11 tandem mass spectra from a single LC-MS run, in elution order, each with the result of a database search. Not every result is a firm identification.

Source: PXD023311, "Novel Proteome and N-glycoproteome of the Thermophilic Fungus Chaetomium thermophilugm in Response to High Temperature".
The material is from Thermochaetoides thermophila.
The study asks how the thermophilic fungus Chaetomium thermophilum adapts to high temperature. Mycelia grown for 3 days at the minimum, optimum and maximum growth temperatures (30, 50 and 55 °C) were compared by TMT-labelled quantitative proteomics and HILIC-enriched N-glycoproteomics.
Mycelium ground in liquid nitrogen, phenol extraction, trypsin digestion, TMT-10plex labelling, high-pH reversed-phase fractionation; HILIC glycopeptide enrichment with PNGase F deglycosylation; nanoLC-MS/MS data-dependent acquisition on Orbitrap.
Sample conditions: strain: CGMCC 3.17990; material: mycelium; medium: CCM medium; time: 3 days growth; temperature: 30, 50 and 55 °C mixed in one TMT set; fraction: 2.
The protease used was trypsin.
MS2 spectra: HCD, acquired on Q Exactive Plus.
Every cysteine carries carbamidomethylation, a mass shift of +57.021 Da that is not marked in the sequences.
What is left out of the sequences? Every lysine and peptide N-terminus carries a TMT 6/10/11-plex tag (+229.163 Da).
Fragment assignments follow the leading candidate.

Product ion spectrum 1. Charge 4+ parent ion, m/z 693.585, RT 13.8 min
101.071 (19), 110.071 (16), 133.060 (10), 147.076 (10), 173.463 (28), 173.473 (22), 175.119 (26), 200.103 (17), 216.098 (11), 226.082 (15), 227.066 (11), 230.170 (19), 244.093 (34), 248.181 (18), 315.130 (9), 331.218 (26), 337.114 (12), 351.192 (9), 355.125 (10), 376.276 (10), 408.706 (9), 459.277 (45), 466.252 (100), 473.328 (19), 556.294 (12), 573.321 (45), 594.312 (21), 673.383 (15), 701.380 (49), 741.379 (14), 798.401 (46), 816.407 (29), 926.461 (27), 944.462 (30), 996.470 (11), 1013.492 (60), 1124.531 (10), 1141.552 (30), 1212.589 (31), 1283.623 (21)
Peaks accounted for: y1 +R 175.119; y4 +PGH 466.252; y5 +Q 594.312; y6 +F 741.379; y7 +G 798.401; y8 +Q 926.461; y9 +S 1013.492; y10 +Q 1141.552; y11 +A 1212.589; y12 +A 1283.623; b1 +T 331.218; b2 +Q 459.277; b3 +N 573.321; b4 +Q 701.380; b5 +N(+0.98) 816.407; b6 +Q 944.462; y9-NH3 996.470; y10-NH3 1124.531; b3-NH3 556.294; a4 673.383; internal QA 200.103; internal QS 216.098; internal QN(+0.98) 244.093; internal N(+0.98)QA 315.130; imm. Q 101.071; imm. H 110.071; cleaved tag 230.170
Peptide candidates:
1. TQNQN(+0.98)QAQDQTAAQSQGFQPGHR picked at isotope +1 - 90%
Calculated monoisotopic mass: 2769.3018 Da | Bond coverage: 16 of 22 | Taxon: Chaetomium thermophilum | Order not fixed by the main ion series: A7-T11, P20-H22

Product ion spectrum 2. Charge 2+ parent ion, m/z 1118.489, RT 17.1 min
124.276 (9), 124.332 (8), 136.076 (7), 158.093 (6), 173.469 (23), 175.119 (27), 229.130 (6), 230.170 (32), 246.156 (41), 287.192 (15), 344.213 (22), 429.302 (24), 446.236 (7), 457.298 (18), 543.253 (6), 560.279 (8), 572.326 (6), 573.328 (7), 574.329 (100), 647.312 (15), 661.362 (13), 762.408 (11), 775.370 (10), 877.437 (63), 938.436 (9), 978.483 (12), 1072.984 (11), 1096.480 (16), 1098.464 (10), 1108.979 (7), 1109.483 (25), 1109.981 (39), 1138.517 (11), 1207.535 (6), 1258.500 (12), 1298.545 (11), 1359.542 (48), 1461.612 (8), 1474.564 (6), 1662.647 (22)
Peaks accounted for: y1 +R 175.119; y2 +A 246.156; y4 +AE 446.236; y5 +N 560.279; y6 +S 647.312; y7 +Q 775.370; y8 +Y 938.436; y9 +C 1098.464; y10 +C 1258.500; y11 +T 1359.542; y12 +D 1474.564; y14 +ST 1662.647; b1 +G 287.192; b2 +G 344.213; b3 +I 457.298; b4 +N(+0.98) 572.326; y1-NH3 158.093; y2-NH3 229.130; y5-NH3 543.253; a3 429.302; precursor-NH3++ 1108.979; imm. Y 136.076; cleaved tag 230.170; b4 M+1 573.328; b4 M+2 574.329; precursor-NH3++ M+1 1109.483; precursor-NH3++ M+2 1109.981
Peptide candidates:
1. GGIN(+0.98)STDTCCYQSNAEAR picked at isotope +2 - 90%
Calculated monoisotopic mass: 2232.9579 Da | Bond coverage: 15 of 17 | Taxon: Chaetomium thermophilum | Order not fixed by the main ion series: S5-T6, A15-E16

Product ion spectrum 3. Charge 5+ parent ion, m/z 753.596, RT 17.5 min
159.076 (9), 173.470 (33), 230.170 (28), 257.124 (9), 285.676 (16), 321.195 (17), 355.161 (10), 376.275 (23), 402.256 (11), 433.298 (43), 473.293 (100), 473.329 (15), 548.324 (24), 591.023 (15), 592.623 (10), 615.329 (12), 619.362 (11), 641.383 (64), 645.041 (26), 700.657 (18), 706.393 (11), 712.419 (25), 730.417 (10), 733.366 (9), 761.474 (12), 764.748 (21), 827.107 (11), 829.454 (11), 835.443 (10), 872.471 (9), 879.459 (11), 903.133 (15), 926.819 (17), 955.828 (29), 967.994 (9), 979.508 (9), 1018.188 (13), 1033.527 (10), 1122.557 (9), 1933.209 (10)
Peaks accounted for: y1 +K 376.275; y2 +G 433.298; y3 +D 548.324; y4 +A 619.362; y5 +S 706.393; y6 +E 835.443; y9 +ASE 1122.557; y14++ 967.994; y15+++ +K 764.748; y19+++ 879.459; y20+++ +A 903.133; y21+++ +A 926.819; y22+++ +S 955.828; y23+++ +A 979.508; b2 +TA 402.256; b3 +A 473.293; b5 +PA 641.383; b6 +A 712.419; internal AS 159.076; internal PAAN(+0.98) 355.161; cleaved tag 230.170
Peptide candidates:
1. TAAPAAN(+0.98)ASAASAADKPKDQDASEESADGK picked at isotope +1 - 50%
2. TAAPAANASAASAADKPKDQDASEESADGK picked at isotope +2 - 35%
Taxon: Chaetomium thermophilum

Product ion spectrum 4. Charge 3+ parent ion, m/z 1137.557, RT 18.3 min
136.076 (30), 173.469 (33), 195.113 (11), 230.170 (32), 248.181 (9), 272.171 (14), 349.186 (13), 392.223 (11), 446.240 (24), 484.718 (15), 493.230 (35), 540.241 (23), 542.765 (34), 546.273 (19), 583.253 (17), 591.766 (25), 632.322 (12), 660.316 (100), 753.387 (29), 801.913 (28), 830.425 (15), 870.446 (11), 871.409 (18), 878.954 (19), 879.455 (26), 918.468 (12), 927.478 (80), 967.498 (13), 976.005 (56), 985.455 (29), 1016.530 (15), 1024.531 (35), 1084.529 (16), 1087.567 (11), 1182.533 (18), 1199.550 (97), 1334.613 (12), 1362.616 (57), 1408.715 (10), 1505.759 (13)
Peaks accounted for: y7 1016.530; y8 +A 1087.567; y11 +PSH 1408.715; y12 +P 1505.759; y12++ 753.387; y13++ +P 801.913; y14++ +G 830.425; y15++ +P 878.954; y16++ +P 927.478; y17++ +P 976.005; y18++ +P 1024.531; b3 +DSN 546.273; b4 +N 660.316; b6 +PN 871.409; b7 +N 985.455; b8 +V 1084.529; b9 +D 1199.550; b10 +Y 1362.616; y15-NH3++ 870.446; y16-H2O++ 918.468; y17-NH3++ 967.498; b9-NH3 1182.533; a4 632.322; a10 1334.613; internal PP 195.113; internal PPPG 349.186; internal PPPPG 446.240; internal PNNVD 540.241; imm. Y 136.076; cleaved tag 230.170; y15++ M+1 879.455
Peptide candidates:
1. DSNNPNNVDYPPPPGPPPSHANSNNNKP picked at isotope +1 - 99%
Calculated monoisotopic mass: 3408.6489 Da | Bond coverage: 16 of 27 | Taxon: Chaetomium thermophilum | Order not fixed by the main ion series: D1-N3, P5-N6, P18-H20, N22-P28

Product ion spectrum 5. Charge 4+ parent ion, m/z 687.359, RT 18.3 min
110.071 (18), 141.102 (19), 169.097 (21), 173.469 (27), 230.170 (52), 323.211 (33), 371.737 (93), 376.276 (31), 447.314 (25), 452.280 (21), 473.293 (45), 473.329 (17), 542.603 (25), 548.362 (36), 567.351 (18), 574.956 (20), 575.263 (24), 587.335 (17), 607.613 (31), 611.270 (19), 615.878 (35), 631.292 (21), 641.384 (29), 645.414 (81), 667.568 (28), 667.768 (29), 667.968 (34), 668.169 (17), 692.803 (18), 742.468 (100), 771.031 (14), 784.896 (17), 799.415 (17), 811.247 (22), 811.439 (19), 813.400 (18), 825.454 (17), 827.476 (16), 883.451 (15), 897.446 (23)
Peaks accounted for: y1 +K 376.276; y2 +A 447.314; y3 +T 548.362; y4 +P 645.414; y4++ 323.211; y5 +P 742.468; y5++ 371.737; b12+++ 575.263; b13+++ +P 607.613; b14+++ +A 631.292; b11-H3PO4++ 784.896; b12-H3PO4++ 813.400; b14-H3PO4++ 897.446; internal PA-CO 141.102; internal PA 169.097; internal KD 473.293; imm. H 110.071; cleaved tag 230.170
Peptide candidates:
1. TS(+79.97)SKDGANHDDGPALPPTAK - 40%
2. TSS(+79.97)KDGANHDDGPALPPTAK - 25%
3. T(+79.97)SSKDGANHDDGPALPPTAK - 15%
4. other - 20%
Taxon: Chaetomium thermophilum

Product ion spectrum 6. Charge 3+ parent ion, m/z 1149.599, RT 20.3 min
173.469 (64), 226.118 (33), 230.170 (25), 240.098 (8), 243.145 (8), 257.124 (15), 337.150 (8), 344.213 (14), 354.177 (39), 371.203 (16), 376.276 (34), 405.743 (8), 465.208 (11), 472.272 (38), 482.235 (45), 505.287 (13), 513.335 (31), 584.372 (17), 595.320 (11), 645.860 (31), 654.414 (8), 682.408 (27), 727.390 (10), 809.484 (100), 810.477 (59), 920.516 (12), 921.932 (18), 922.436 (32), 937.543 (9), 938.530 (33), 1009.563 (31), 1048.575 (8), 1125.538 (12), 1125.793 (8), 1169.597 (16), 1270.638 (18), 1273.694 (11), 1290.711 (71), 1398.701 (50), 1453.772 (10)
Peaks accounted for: y1 +K 376.276; y2 +H 513.335; y3 +A 584.372; y5 +PQ 809.484; y6 +Q 937.543; y9 +PQQ 1290.711; y9++ 645.860; y10 +Y 1453.772; y10++ 727.390; b1 +N 344.213; b2 +Q 472.272; b4 +PL 682.408; b6 +QQ 938.530; b7 +A 1009.563; b8 +C 1169.597; b9 +T 1270.638; b10 +Q 1398.701; y7-NH3 1048.575; y9-NH3 1273.694; b6-H2O 920.516; a4 654.414; internal QP 226.118; internal QQ 257.124; internal QPQ 354.177; internal QPQQ 482.235; internal PQQQL 595.320; cleaved tag 230.170
Peptide candidates:
1. NQPLQQACTQPQQQLYPQQQPQAHK picked at isotope +1 - 90%
Calculated monoisotopic mass: 3444.7727 Da | Bond coverage: 15 of 24 | Taxon: Chaetomium thermophilum | Order not fixed by the main ion series: P3-L4, P11-L15, P17-Q19, P21-Q22

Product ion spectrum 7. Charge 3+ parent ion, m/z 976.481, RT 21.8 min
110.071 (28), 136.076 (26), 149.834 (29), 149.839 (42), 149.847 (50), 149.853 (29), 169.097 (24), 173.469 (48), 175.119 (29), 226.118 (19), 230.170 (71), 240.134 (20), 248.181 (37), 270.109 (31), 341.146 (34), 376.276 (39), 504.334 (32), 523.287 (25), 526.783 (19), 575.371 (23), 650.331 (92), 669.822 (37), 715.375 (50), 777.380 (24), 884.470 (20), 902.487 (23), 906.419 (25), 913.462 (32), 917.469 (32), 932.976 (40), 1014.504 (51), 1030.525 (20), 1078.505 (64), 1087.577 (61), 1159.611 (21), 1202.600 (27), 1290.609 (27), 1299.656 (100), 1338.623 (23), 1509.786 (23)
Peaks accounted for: y1 +R 175.119; y7 715.375; y9 +TT 917.469; y11 +GI 1087.577; y12 +N(+0.98) 1202.600; y13 +P 1299.656; y13++ 650.331; y15 +PL 1509.786; b5 777.380; b6 +E 906.419; b8 +AT 1078.505; b7-CH4SO 913.462; b8-CH4SO 1014.504; internal GAP 226.118; internal PN(+0.98)G 270.109; internal PN(+0.98)GA 341.146; cleaved tag 230.170
Peptide candidates:
1. M(+15.99)SQGQEATPN(+0.98)GAPLPN(+0.98)GITTPSSAPTR - 75%
2. M(+15.99)SQGQEATPNGAPLPN(+0.98)GITTPSSAPTR picked at isotope +1 - 5%
3. other - 20%
Taxon: Chaetomium thermophilum

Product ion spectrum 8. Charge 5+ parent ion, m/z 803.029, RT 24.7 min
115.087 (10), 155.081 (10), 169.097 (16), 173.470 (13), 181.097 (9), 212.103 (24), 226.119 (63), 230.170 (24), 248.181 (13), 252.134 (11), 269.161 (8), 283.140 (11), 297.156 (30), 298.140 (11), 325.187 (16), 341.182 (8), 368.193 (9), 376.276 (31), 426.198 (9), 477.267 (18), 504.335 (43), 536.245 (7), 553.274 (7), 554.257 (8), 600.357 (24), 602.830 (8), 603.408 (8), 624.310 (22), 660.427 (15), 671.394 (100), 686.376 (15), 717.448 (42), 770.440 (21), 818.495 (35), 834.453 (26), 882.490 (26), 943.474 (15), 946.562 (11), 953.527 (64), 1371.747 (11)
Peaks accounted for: y1 +K 376.276; y2 +Q 504.335; y3 +V 603.408; y4 +G 660.427; y5 +G 717.448; y6 +T 818.495; y7 +Q 946.562; y11 1371.747; y11++ 686.376; y15++ 834.453; b4 600.357; b5 +A 671.394; b7 +PN 882.490; b8 +A 953.527; internal PG 155.081; internal AP 169.097; internal PN 212.103; internal PQ 226.119; internal APN 283.140; internal PQA 297.156; internal PAE 298.140; internal PQV 325.187; internal APTA 341.182; internal PQAA 368.193; internal PAEQ 426.198; internal PAEQQ 554.257; cleaved tag 230.170
Peptide candidates:
1. IEGAAPNAPTAATPQAAAN(+0.98)APQVPGAAPAEQQTGGVQK picked at isotope +1 - 70%
2. IEGAAPNAPTAATPQ(+0.98)AAANAPQVPGAAPAEQQTGGVQK picked at isotope +1 - 15%
3. other - 15%
Taxon: Chaetomium thermophilum

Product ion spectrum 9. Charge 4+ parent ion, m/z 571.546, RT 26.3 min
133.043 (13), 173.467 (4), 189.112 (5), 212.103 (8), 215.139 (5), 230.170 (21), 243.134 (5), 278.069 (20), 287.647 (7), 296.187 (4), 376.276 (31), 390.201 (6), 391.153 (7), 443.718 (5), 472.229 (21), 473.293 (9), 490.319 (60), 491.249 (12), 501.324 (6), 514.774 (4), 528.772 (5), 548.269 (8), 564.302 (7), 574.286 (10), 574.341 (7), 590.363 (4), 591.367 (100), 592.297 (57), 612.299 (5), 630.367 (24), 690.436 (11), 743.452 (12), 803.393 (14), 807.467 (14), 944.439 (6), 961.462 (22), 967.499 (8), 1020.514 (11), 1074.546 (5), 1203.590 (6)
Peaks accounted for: y1 +K 376.276; y2 +N 490.319; y3 +T 591.367; y3++ 296.187; y4 +V 690.436; b1 +C 390.201; b2 +T 491.249; b3 +T 592.297; b5 +PN 803.393; b7 +TG 961.462; b8 +I 1074.546; b9 +E 1203.590; y2-NH3 473.293; y3-NH3 574.341; b3-H2O 574.286; b7-NH3 944.439; a3 564.302; internal PN 212.103; internal IE-CO 215.139; internal IE 243.134; internal PNTGIE 612.299; imm. C(cam) 133.043; cleaved tag 230.170
Peptide candidates:
1. CTTPNTGIEICN(+0.98)VTNK picked at isotope +2 - 80%
2. CTTPNTGIEICNVTNK picked at isotope +3 - 10%
Taxon: Chaetomium thermophilum

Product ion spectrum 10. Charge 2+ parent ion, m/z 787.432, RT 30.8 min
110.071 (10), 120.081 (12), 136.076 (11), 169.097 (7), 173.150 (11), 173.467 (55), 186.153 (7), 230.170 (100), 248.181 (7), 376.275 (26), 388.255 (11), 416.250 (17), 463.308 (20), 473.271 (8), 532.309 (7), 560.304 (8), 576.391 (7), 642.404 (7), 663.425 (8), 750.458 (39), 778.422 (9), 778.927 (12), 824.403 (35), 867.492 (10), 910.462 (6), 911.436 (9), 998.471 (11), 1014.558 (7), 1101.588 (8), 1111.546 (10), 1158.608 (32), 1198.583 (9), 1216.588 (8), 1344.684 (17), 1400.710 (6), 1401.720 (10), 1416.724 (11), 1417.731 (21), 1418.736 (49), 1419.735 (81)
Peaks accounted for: y1 +K 376.275; y2 +S 463.308; y3 +L 576.391; y4 +S 663.425; y5 +S 750.458; b1 +W 416.250; b2 +G 473.271; b3 +S 560.304; a1 388.255; a3 532.309; imm. F 120.081; cleaved tag 230.170
Peptide candidates:
1. WGSFN(+0.98)SSLSK picked at isotope +2 - 90%
Calculated monoisotopic mass: 1570.8397 Da | Bond coverage: 8 of 9 | Taxon: Chaetomium thermophilum | Order not fixed by the main ion series: F4-N5

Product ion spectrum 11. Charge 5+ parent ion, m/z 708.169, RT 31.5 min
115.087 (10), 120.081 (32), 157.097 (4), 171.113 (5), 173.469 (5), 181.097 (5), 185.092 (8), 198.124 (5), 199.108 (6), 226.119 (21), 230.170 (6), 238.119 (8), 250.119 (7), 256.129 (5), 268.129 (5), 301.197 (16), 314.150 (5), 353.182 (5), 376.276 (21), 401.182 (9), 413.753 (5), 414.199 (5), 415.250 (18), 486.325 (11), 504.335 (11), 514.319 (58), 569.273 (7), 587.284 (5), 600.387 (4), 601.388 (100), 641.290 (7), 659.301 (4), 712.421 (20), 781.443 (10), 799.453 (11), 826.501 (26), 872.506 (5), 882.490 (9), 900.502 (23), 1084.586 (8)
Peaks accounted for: y1 +K 376.276; y2 +Q 504.335; y3 +P 601.388; y3++ 301.197; y5 +PQ 826.501; y5++ 413.753; b2 +GQ 415.250; b3 +V 514.319; b5 +PT 712.421; b6 +S 799.453; b7 +T 900.502; b9 +PS 1084.586; b6-H2O 781.443; b7-H2O 882.490; a3 486.325; a7 872.506; internal PS-CO 157.097; internal PT-CO 171.113; internal PT-H2O 181.097; internal PS 185.092; internal PQ-CO 198.124; internal PT 199.108; internal PQ 226.119; internal SPA-H2O 238.119; internal SPA 256.129; internal PSPA 353.182; internal PTSQ 414.199; internal PSPASF 587.284; imm. F 120.081; cleaved tag 230.170
Peptide candidates:
1. GQVPTSTPSPASFPSFSFPTSQSGTPQPQK picked at isotope +1 - 90%
Calculated monoisotopic mass: 3534.8037 Da | Bond coverage: 10 of 29 | Taxon: Chaetomium thermophilum | Order not fixed by the main ion series: G1-Q2, P4-T5, P8-S9, P10-T25, P26-Q27